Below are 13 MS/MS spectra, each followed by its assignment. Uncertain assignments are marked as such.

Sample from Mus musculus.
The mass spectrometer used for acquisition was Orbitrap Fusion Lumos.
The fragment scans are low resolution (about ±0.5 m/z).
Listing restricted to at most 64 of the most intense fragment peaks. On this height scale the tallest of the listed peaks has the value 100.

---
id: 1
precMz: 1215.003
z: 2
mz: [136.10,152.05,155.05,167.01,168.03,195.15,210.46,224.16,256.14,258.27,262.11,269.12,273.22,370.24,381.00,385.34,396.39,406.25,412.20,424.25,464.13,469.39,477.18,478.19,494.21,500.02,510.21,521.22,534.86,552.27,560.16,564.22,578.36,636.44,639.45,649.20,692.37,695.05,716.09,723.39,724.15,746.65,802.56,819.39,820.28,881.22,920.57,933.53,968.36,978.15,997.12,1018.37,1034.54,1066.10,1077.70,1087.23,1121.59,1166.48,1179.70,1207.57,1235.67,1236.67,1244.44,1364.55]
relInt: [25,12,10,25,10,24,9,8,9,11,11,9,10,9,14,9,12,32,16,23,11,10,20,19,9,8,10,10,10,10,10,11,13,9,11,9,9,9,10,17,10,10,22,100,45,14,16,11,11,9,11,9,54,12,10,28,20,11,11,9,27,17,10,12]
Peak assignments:
262.11: y(2)
406.25: y(4)
424.25: b(5)-H3PO4
477.18: y(5)
494.21: a(5)
552.27: b(6)-H3PO4
578.36: y(6)
819.39: y(9)
820.28: y(9) M+1
920.57: y(10)
968.36: b(12)-H3PO4
1034.54: y(12)
1121.59: y(13)
1179.70: y(27)++
1235.67: y(15)
1236.67: y(15) M+1
Rank 1: AS(+79.97)PGEQGTGGGSQGGSGGTPSGTAGSSR [uncertain]; or ASPGEQGT(+79.97)GGGSQGGSGGTPSGTAGSSR [outside chance]; or ASPGEQGTGGGS(+79.97)QGGSGGTPSGTAGSSR [outside chance]
Localization is not certain.
Species: Mus musculus

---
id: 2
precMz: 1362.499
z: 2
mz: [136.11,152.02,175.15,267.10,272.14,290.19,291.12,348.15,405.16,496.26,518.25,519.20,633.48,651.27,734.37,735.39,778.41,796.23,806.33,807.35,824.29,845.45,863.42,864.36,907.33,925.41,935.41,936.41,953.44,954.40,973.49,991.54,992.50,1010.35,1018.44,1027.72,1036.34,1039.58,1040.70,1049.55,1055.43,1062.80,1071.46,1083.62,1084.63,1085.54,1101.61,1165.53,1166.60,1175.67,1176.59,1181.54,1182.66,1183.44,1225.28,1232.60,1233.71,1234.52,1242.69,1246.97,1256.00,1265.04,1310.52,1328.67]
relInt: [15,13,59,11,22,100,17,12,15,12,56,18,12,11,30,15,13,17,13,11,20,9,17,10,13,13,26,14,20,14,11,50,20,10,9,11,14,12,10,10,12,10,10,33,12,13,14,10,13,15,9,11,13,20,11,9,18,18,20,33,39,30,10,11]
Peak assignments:
175.15: y(1)
272.14: y(2)-H2O
290.19: y(2)
405.16: y(3)
518.25: y(4)
519.20: y(4) M+1
734.37: y(6)
735.39: y(6) M+1
806.33: b(9)-H2O
824.29: b(9)
863.42: y(7)
864.36: y(7) M+1
925.41: a(10)
935.41: b(10)-H2O
936.41: b(10)-H2O M+1
953.44: b(10)
954.40: b(10) M+1
973.49: y(8)-H2O
991.54: y(8)
992.50: y(8) M+1
1036.34: b(11)-H2O
1165.53: b(12)-H2O
1183.44: b(12)
Rank 1: EGEAAGGDHETES(+79.97)T(+79.97)SDKETDIDDR [uncertain]; or EGEAAGGDHETES(+79.97)TS(+79.97)DKETDIDDR [outside chance]; or EGEAAGGDHETEST(+79.97)S(+79.97)DKETDIDDR [outside chance]; or EGEAAGGDHET(+79.97)ES(+79.97)TSDKETDIDDR [outside chance]
Localization is not certain.
Species: Mus musculus

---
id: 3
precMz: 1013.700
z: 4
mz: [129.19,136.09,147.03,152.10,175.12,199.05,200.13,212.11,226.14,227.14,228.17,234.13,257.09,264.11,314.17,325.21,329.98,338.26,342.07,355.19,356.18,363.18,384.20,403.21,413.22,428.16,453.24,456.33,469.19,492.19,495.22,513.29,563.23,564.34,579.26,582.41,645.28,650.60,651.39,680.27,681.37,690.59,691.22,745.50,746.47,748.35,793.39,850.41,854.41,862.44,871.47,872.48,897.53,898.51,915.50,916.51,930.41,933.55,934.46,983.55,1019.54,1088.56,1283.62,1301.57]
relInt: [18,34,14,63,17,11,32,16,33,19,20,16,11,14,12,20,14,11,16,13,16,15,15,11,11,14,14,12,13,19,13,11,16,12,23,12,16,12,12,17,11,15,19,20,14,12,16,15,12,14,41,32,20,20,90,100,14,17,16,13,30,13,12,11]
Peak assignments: -
Rank 1: not identified

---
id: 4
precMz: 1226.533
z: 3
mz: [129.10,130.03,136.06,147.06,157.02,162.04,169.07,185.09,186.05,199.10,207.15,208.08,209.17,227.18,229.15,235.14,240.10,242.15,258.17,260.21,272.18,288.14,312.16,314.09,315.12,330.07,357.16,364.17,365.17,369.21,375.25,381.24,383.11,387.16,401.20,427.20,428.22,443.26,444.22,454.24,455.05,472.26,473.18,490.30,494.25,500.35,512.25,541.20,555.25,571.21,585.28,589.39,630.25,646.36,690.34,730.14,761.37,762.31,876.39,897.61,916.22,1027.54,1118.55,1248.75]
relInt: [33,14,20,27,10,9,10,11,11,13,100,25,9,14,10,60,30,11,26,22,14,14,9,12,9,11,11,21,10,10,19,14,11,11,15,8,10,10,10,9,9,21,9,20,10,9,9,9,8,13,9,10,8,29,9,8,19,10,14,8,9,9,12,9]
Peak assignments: -
Rank 1: unknown

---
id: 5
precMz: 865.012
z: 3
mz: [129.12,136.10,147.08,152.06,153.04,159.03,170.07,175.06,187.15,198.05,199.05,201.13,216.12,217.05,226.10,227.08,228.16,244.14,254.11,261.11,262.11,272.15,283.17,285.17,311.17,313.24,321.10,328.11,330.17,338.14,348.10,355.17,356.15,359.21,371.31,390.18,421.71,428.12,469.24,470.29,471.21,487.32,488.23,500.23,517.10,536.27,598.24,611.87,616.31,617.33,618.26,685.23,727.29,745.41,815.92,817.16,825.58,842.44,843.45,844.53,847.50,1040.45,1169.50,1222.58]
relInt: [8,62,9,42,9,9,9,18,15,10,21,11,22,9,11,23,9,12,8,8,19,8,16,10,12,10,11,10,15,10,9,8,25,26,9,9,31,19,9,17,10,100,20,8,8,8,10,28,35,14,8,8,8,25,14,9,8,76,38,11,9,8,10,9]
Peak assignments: -
Rank 1: no reliable match

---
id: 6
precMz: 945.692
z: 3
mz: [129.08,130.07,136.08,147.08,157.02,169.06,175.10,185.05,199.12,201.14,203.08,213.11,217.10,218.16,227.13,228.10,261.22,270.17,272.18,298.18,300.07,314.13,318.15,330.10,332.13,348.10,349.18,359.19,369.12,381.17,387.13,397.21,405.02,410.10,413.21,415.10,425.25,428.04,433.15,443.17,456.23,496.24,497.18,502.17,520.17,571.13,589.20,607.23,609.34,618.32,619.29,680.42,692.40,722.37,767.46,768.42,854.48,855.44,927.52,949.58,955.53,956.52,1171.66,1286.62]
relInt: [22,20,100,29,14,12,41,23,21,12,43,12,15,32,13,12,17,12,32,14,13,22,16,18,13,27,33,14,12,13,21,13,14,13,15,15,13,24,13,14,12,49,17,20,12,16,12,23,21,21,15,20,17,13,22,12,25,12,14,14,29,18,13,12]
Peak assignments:
129.08: y(1)-H2O
147.08: y(1)
175.10: a(2)
185.05: b(2)-H2O
201.14: y(2)-NH3
203.08: b(2)
218.16: y(2)
272.18: b(3)-H2O
332.13: y(3)-NH3
349.18: y(3)
387.13: b(4)-H2O
496.24: y(4)
497.18: y(4) M+1
502.17: b(5)-H2O
520.17: b(5)
589.20: b(6)-H2O
607.23: b(6)
609.34: y(5)
680.42: y(6)
767.46: y(7)
768.42: y(7) M+1
854.48: y(8)
855.44: y(8) M+1
955.53: y(9)
956.52: y(9) M+1
1171.66: y(11)
1286.62: y(12)
Rank 1: DSSDDSDSS(+79.97)EESDIDSETSSALFMAK [outside chance]; or DSSDDSDSSEES(+79.97)DIDSETSSALFMAK [outside chance]; or DSSDDSDS(+79.97)SEESDIDSETSSALFMAK [outside chance]
Localization is not certain.
Species: Mus musculus

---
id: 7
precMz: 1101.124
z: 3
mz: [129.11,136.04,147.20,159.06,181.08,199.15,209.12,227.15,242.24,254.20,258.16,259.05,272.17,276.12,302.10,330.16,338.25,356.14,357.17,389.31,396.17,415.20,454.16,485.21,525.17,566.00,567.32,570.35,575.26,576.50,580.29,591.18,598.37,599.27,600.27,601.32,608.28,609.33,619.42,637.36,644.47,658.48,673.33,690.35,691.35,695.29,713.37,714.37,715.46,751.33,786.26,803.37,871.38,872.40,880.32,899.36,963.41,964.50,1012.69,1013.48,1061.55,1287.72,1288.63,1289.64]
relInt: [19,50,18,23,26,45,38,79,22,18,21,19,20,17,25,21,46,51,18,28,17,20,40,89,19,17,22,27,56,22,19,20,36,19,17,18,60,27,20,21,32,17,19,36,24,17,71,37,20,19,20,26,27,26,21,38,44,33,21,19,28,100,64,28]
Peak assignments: -
Rank 1: unidentified

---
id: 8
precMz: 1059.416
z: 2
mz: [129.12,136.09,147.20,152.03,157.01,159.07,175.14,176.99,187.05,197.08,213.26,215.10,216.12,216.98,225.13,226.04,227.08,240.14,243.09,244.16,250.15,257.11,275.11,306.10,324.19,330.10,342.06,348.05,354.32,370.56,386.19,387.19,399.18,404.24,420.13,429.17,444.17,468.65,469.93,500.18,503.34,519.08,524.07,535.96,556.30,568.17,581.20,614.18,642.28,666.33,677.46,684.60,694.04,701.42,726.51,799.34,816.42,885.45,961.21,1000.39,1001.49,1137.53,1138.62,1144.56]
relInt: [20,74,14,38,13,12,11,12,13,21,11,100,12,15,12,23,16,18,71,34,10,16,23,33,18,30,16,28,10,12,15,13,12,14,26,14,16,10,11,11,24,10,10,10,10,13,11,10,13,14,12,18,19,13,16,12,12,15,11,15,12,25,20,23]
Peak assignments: -
Rank 1: no confident match

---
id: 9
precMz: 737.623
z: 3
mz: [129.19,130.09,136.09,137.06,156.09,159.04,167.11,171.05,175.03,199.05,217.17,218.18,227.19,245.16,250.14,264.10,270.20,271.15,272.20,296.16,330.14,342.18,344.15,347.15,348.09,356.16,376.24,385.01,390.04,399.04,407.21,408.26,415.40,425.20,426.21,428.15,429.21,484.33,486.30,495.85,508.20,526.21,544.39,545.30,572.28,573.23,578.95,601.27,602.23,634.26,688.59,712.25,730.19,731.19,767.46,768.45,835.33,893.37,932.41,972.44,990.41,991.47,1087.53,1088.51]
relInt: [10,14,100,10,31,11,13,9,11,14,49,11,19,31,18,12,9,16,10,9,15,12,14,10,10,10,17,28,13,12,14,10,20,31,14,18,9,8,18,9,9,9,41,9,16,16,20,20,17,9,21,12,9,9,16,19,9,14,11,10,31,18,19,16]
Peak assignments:
136.09: Y immonium
156.09: y(1)
199.05: b(2)
271.15: y(2)
342.18: y(3)
407.21: b(4)-H2O
425.20: b(4)
429.21: y(4)
486.30: y(5)
495.85: y(9)++
544.39: y(10)++
572.28: b(5)
578.95: y(11)-H3PO4++
601.27: y(6)
712.25: y(7)-H2O
730.19: y(7)
893.37: y(8)
972.44: y(9)-H2O
990.41: y(9)
991.47: y(9) M+1
1087.53: y(10)
1088.51: y(10) M+1
Rank 1: (-17.03)-QSEPFVASQS(+79.97)PPYEDGSADH [favoured]; or (-17.03)-QSEPFVAS(+79.97)QSPPYEDGSADH [outside chance]
Localization is not certain.
Species: Mus musculus

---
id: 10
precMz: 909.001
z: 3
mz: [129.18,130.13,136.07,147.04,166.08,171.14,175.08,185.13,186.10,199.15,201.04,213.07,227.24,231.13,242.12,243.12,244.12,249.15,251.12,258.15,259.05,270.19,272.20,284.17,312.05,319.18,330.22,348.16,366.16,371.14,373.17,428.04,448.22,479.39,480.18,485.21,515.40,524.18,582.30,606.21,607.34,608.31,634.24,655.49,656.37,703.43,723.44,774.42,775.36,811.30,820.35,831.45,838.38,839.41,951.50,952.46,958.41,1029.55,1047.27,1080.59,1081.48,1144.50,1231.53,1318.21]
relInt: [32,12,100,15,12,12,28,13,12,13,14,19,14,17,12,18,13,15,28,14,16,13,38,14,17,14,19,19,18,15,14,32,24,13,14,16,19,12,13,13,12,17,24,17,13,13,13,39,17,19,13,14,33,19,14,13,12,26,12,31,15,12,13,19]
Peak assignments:
175.08: y(1)
251.12: b(2)
319.18: y(3)
348.16: b(3)-H2O
366.16: b(3)
448.22: y(4)
479.39: b(4)
524.18: y(11)-H3PO4++
606.21: b(10)++
608.31: b(5)
634.24: y(6)
723.44: b(6)
774.42: y(8)-H3PO4 or y(15)-H3PO4++
820.35: b(7)-H2O
838.38: b(7)
839.41: b(7) M+1
951.50: b(8)
1080.59: b(9)
1081.48: b(9) M+1
Rank 1: IHDLEDDLEMS(+79.97)SDASDAS(+79.97)GEEGSR [uncertain]; or IHDLEDDLEMSS(+79.97)DASDAS(+79.97)GEEGSR [uncertain]
Localization is not certain.
Species: Mus musculus

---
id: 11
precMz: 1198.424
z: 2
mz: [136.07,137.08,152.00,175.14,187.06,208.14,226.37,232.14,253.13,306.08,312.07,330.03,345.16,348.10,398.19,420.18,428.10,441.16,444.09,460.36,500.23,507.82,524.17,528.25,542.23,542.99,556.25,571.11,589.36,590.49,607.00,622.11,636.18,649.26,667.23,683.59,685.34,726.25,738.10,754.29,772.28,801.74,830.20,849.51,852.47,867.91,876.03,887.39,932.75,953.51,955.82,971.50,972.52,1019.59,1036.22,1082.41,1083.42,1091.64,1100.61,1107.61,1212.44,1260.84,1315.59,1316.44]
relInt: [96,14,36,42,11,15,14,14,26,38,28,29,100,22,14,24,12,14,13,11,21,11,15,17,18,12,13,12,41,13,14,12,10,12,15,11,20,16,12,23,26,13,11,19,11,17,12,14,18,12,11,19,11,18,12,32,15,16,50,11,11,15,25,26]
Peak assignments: -
Rank 1: unidentified

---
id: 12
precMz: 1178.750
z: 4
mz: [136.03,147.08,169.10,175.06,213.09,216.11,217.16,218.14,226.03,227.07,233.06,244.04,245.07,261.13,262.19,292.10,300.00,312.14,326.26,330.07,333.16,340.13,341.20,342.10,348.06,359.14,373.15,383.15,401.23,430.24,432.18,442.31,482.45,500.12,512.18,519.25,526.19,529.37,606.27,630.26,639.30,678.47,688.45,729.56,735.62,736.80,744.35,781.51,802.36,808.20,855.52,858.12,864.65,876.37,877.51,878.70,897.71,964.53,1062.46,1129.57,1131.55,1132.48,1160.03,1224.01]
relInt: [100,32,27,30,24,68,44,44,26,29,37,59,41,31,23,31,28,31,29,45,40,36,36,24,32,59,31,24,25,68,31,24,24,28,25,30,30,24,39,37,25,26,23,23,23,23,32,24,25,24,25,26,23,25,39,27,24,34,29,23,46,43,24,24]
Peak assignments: -
Rank 1: unassigned

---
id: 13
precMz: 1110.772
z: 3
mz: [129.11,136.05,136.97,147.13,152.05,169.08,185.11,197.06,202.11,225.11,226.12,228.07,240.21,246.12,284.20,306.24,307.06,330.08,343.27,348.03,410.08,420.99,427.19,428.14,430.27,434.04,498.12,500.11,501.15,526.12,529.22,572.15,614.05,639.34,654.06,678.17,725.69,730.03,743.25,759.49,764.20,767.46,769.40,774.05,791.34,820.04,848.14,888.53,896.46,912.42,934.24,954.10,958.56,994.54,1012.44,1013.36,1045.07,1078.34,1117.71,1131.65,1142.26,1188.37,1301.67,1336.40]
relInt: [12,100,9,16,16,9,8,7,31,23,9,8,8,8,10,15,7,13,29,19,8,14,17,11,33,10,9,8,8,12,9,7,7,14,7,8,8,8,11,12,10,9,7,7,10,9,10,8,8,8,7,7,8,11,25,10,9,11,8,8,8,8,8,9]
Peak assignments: -
Rank 1: unknown